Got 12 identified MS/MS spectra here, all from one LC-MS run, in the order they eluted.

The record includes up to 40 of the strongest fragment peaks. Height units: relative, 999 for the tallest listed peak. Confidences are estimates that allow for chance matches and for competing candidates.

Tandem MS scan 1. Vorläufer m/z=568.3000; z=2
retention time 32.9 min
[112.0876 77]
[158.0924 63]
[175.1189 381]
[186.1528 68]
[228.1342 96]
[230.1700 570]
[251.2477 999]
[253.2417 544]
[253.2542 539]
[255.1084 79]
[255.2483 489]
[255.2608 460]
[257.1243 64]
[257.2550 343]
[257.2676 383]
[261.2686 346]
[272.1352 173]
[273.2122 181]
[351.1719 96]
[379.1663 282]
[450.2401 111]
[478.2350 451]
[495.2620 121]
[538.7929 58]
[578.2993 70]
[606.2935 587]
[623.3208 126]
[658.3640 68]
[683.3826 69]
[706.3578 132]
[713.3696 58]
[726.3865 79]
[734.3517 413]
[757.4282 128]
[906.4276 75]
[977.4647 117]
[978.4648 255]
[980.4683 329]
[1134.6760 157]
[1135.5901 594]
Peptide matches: {"[+229.1629]-C[+45.9877]VQQINR": "good, 90%"}
Neutral mass: 1134.585 Da
Peak identities:
112.0876 → immonium R-NH3
158.0924 → y1-NH3
175.1189 → y1
230.1700 → cleaved tag
272.1352 → y2-NH3
351.1719 → a1
379.1663 → b1
450.2401 → a2
478.2350 → b2
578.2993 → a3
606.2935 → b3
658.3640 → y5
706.3578 → a4
734.3517 → b4
757.4282 → y6
1135.5901 → p

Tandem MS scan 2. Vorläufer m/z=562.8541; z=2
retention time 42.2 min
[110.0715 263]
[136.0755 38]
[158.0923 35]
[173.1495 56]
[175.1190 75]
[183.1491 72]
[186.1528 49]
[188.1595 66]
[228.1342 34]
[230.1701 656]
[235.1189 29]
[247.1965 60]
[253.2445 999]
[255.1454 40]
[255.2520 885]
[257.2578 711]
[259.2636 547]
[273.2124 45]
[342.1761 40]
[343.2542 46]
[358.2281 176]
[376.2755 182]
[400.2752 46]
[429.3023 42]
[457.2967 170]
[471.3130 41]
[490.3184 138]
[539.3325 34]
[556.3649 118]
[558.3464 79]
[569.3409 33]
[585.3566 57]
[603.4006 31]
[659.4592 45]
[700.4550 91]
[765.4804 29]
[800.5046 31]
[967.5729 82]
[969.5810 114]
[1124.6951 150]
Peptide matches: {"(+229.16)-AGVVPISPR": "good, 90%"}
Calculated mass: 1123.6916 Da | Neutral mass: 1123.694 Da | Residues the ladder does not order: A1-G2, P5-P8
Peak identities:
158.0923 → y1-NH3
175.1190 → y1
228.1342 → y4-NH3^2
230.1701 → cleaved tag
255.1454 → y2-NH3
273.2124 → a1
342.1761 → y3-NH3
358.2281 → b2
429.3023 → a3
457.2967 → b3
556.3649 → b4
569.3409 → y5
1124.6951 → p

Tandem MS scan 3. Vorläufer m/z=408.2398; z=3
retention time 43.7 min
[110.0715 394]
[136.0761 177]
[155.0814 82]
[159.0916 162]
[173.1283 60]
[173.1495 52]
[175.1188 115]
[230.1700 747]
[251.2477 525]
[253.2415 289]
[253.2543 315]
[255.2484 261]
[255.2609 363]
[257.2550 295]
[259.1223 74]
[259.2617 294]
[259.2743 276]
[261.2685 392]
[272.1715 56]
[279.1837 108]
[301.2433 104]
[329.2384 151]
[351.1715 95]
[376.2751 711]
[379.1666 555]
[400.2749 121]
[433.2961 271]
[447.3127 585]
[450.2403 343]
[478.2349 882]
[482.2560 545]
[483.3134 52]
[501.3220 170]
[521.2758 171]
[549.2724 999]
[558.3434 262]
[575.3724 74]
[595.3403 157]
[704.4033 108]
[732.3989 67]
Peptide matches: {"[+229.1629]-C[+45.9877]VAVQAK[+229.1629]": "good, 90%"}
Neutral mass: 1221.698 Da
Peak identities:
230.1700 → cleaved tag
351.1715 → a1
376.2751 → y1
379.1666 → b1
447.3127 → y2
450.2403 → a2
478.2349 → b2
521.2758 → a3
549.2724 → b3
558.3434 → y3-NH3
575.3724 → y3

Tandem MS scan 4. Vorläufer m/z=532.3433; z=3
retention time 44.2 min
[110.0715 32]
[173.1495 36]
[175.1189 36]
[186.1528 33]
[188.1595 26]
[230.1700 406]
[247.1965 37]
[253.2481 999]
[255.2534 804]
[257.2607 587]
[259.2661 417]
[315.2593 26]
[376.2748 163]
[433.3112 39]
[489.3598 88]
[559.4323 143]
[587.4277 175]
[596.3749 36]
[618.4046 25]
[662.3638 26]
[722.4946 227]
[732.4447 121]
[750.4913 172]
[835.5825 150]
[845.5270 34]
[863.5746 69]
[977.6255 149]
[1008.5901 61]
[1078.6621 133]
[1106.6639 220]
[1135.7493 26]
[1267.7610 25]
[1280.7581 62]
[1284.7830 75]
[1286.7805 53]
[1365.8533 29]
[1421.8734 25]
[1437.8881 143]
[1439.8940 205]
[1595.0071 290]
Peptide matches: {"(+229.16)-K(+229.16)YINELK(+229.16)": "firm, 99%"}
Calculated mass: 1594.0063 Da | Neutral mass: 1594.008 Da | Residues the ladder does not order: none
Peak identities:
230.1700 → cleaved tag
376.2748 → y1
489.3598 → y2
559.4323 → a1
587.4277 → b1
618.4046 → y3
722.4946 → a2
732.4447 → y4
750.4913 → b2
835.5825 → a3
845.5270 → y5
863.5746 → b3
977.6255 → b4
1008.5901 → y6
1078.6621 → a5
1106.6639 → b5
1595.0071 → p

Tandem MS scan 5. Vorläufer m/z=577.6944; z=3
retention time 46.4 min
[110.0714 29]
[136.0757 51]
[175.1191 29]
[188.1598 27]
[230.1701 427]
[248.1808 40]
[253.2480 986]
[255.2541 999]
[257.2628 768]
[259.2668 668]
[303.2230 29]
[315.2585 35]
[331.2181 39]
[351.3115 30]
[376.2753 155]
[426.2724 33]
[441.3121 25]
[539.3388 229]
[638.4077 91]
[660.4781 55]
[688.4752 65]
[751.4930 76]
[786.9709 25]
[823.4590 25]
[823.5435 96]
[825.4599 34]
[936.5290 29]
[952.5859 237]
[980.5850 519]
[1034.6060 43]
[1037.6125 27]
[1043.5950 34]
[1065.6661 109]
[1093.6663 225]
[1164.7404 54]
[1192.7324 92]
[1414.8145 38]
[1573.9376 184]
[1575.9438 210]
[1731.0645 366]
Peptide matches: {"(+229.16)-TK(+229.16)YELVYK(+229.16)": "firm, 99%"}
Calculated mass: 1730.0587 Da | Neutral mass: 1730.061 Da | Residues the ladder does not order: none
Peak identities:
136.0757 → immonium Y
230.1701 → cleaved tag
303.2230 → a1
331.2181 → b1
376.2753 → y1
426.2724 → b3^2
539.3388 → y2
638.4077 → y3
660.4781 → a2
688.4752 → b2
751.4930 → y4
823.5435 → a3
952.5859 → a4
980.5850 → b4
1043.5950 → y6
1065.6661 → a5
1093.6663 → b5
1164.7404 → a6
1192.7324 → b6
1731.0645 → p

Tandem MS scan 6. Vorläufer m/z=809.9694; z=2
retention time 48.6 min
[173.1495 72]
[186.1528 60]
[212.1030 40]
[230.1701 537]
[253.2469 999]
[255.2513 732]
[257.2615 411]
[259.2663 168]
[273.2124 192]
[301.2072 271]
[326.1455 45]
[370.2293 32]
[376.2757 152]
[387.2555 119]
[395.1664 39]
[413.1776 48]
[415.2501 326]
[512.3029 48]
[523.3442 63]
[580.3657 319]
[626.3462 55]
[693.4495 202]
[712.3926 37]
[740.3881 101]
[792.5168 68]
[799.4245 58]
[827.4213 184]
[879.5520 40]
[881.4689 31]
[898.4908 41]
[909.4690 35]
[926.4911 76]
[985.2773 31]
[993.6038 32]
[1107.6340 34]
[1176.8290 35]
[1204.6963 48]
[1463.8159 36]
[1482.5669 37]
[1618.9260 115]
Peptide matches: {"(+229.16)-ANPNNSVIGFK(+229.16)": "firm, 99%"}
Calculated mass: 1617.9244 Da | Neutral mass: 1617.924 Da | Residues the ladder does not order: none
Peak identities:
230.1701 → cleaved tag
273.2124 → a1
301.2072 → b1
326.1455 → internal-NPN
376.2757 → y1
387.2555 → a2
413.1776 → internal-PNNS
415.2501 → b2
512.3029 → b3
523.3442 → y2
580.3657 → y3
626.3462 → b4
693.4495 → y4
712.3926 → a5
740.3881 → b5
792.5168 → y5
799.4245 → a6
827.4213 → b6
879.5520 → y6
898.4908 → a7
909.4690 → b7-NH3
926.4911 → b7
1107.6340 → y8
1204.6963 → y9
1618.9260 → p

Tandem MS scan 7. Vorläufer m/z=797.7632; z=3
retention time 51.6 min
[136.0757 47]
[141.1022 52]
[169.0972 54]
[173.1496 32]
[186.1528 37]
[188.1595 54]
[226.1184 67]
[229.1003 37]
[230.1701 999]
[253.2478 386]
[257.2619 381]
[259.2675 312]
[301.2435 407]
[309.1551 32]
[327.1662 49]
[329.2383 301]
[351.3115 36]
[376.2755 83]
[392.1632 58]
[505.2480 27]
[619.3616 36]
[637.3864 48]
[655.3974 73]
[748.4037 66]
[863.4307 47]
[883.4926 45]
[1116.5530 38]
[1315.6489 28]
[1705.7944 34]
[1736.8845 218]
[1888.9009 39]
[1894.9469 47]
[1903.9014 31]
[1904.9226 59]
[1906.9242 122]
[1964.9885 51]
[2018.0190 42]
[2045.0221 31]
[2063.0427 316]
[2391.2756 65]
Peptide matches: {"(+229.16)-VPAGTPMYLVNRDENEK(+229.16)": "firm, 99%"}
Calculated mass: 2390.2670 Da | Neutral mass: 2390.268 Da | Residues the ladder does not order: P2-A3, G4-T5, P6-M7, Y8-R12, N15-E16
Peak identities:
136.0757 → immonium Y
226.1184 → internal-PAG
230.1701 → cleaved tag
301.2435 → a1
327.1662 → internal-PAGT
329.2383 → b1
376.2755 → y1
392.1632 → internal-PMY
505.2480 → internal-PMYL
619.3616 → y3
637.3864 → b5-H2O
655.3974 → b5
748.4037 → y4
863.4307 → y5
883.4926 → b7
1116.5530 → y7-NH3
1736.8845 → y12
1894.9469 → y14
2045.0221 → y16-H2O
2063.0427 → y16
2391.2756 → p

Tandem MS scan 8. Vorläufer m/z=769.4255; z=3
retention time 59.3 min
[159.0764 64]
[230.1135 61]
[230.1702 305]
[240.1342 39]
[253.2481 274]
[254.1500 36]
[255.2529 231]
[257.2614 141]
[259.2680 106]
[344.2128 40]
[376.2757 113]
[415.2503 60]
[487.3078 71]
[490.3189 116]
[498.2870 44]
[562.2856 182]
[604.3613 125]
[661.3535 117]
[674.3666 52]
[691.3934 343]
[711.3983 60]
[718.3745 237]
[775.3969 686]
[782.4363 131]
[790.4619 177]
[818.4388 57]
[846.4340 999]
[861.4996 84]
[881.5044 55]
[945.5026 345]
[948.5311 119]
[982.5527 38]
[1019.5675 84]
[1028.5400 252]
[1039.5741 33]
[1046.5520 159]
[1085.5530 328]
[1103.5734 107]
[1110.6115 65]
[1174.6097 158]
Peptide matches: {"(+229.16)-NAM(+15.99)VGGAVTGALASAVSNNK(+229.16)": "firm, 99%"}
Calculated mass: 2305.2466 Da | Neutral mass: 2305.255 Da | Residues the ladder does not order: none
Peak identities:
159.0764 → internal-TG
230.1135 → internal-TGA
230.1702 → cleaved tag
344.2128 → b1
376.2757 → y1
415.2503 → b2
490.3189 → y2
498.2870 → b3-CH4SO
562.2856 → b3
604.3613 → y3
661.3535 → b4
674.3666 → y4-NH3
691.3934 → y4
711.3983 → b6-CH4SO
718.3745 → b5
775.3969 → b6
782.4363 → b7-CH4SO
790.4619 → y5
818.4388 → a7
846.4340 → b7
861.4996 → y6
881.5044 → b8-CH4SO
945.5026 → b8
948.5311 → y7
982.5527 → b9-CH4SO
1019.5675 → y8
1028.5400 → b9-H2O
1039.5741 → b10-CH4SO
1046.5520 → b9
1085.5530 → b10-H2O
1103.5734 → b10
1110.6115 → b11-CH4SO
1174.6097 → b11

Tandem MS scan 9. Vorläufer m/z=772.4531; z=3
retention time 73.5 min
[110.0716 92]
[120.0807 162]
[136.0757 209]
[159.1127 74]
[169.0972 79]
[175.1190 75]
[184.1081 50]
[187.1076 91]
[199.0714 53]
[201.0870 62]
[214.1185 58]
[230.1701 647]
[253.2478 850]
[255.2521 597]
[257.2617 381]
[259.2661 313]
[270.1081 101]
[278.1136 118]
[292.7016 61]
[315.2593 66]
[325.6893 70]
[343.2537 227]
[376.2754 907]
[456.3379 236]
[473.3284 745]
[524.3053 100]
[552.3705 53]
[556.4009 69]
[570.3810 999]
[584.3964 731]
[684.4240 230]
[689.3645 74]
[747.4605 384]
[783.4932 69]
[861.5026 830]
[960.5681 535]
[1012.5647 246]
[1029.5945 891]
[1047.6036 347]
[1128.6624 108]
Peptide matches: {"(+229.16)-LLQYNVSVAESVVNPPK(+229.16)": "firm, 99%"}
Calculated mass: 2314.3302 Da | Neutral mass: 2314.337 Da | Residues the ladder does not order: V8-V12
Peak identities:
136.0757 → immonium Y
159.1127 → internal-VS-CO
169.0972 → internal-VS-H2O
187.1076 → internal-VS
201.0870 → internal-AE
214.1185 → internal-NV
230.1701 → cleaved tag
278.1136 → internal-YN
315.2593 → a1
343.2537 → b1
376.2754 → y1
456.3379 → b2
473.3284 → y2
552.3705 → y3-H2O
556.4009 → a3
570.3810 → y3
584.3964 → b3
684.4240 → y4
747.4605 → b4
783.4932 → y5
861.5026 → b5
960.5681 → b6
1029.5945 → b7-H2O
1047.6036 → b7
1128.6624 → b8-H2O

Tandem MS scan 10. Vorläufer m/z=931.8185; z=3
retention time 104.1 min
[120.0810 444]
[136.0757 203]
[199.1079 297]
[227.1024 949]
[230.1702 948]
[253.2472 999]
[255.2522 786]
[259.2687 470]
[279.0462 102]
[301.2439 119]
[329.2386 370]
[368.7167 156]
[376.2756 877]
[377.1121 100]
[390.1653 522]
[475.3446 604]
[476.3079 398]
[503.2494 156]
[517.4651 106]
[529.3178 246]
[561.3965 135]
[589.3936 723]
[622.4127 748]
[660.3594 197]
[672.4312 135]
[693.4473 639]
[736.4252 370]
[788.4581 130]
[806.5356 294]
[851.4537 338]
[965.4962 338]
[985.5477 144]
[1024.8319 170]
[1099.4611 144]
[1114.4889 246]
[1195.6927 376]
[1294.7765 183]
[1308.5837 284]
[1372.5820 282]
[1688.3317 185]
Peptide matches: {"[+229.1629]-VFIM[+15.9949]DNC[+45.9877]EELIPEYLAFVK[+229.1629]": "good, 90%"}
Neutral mass: 2792.434 Da
Peak identities:
120.0810 → immonium F
136.0757 → immonium Y
199.1079 → internal-PE-CO
227.1024 → internal-PE
230.1702 → cleaved tag
279.0462 → internal-C[+45.9877]E
301.2439 → a1
329.2386 → b1
376.2756 → y1
377.1121 → internal-M[+15.9949]DN
390.1653 → internal-PEY
475.3446 → y2
476.3079 → b2
503.2494 → internal-IPEY
561.3965 → a3
589.3936 → b3
622.4127 → y3
672.4312 → b4-CH4SO
693.4473 → y4
736.4252 → b4
806.5356 → y5
851.4537 → b5
965.4962 → b6
1114.4889 → b7
1195.6927 → y8
1308.5837 → b9-CH4SO
1372.5820 → b9

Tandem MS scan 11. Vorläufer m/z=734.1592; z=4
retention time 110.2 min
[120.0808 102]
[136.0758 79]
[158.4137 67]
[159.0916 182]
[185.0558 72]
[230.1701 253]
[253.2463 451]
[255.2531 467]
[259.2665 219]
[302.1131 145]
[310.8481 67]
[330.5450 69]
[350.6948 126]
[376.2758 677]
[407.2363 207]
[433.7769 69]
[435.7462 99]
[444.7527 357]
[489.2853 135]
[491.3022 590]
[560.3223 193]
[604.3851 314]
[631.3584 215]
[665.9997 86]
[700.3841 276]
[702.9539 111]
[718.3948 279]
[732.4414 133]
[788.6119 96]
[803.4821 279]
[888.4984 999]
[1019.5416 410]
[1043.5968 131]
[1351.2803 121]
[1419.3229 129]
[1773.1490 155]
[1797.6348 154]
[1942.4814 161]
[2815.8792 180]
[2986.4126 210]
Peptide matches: {"(+229.16)-TSAAASLGMILLWDVDSGLAQLDK(+229.16)": "good, 90%"}
Calculated mass: 2932.5985 Da | Neutral mass: 2932.608 Da | Residues the ladder does not order: T1-A3, L7-G8, I10-L19
Peak identities:
159.0916 → immonium W
230.1701 → cleaved tag
302.1131 → internal-WD
376.2758 → y1
489.2853 → b3
491.3022 → y2
560.3223 → b4
604.3851 → y3
631.3584 → b5
700.3841 → b6-H2O
718.3948 → b6
732.4414 → y4
803.4821 → y5
888.4984 → b8
1019.5416 → b9
1043.5968 → y8-NH3

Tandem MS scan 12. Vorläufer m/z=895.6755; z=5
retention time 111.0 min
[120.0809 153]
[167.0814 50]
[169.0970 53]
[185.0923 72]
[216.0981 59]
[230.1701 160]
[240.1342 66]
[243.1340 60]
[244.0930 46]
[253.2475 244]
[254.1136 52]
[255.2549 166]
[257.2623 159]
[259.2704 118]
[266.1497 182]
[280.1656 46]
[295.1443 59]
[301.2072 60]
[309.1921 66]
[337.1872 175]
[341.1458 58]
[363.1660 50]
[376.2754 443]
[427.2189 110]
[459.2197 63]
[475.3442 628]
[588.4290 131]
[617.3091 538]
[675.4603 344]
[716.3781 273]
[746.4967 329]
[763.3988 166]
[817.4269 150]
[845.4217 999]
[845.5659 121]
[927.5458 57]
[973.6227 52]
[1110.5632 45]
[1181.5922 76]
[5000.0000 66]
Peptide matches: {"(+229.16)-ANSDVEPPAAPSIEPSSSVLENEESISQFFIQVASLVK(+229.16)": "good, 90%"}
Calculated mass: 4473.3209 Da | Neutral mass: 4473.341 Da | Residues the ladder does not order: N2-D4, P7-A9, P11-I31
Peak identities:
120.0809 → immonium F
167.0814 → internal-PS-H2O
169.0970 → internal-PA
185.0923 → internal-PS
216.0981 → internal-SQ
230.1701 → cleaved tag
240.1342 → internal-PAA
243.1340 → internal-IE
244.0930 → internal-EN
266.1497 → internal-PPA
295.1443 → internal-FF
301.2072 → b1
337.1872 → internal-PPAA
363.1660 → internal-SQF
376.2754 → y1
427.2189 → internal-PSIE
475.3442 → y2
588.4290 → y3
617.3091 → b4
675.4603 → y4
716.3781 → b5
746.4967 → y5
817.4269 → a6
845.4217 → b6
845.5659 → y6
973.6227 → y7
1110.5632 → b9
1181.5922 → b10

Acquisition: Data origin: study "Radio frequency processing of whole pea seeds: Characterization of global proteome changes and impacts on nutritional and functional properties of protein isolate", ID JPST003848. Organism(s): Lathyrus oleraceus subsp. oleraceus. The sample: material: seed protein isolate. The peptides come from proteins digested with trypsin. The instrument was Q Exactive.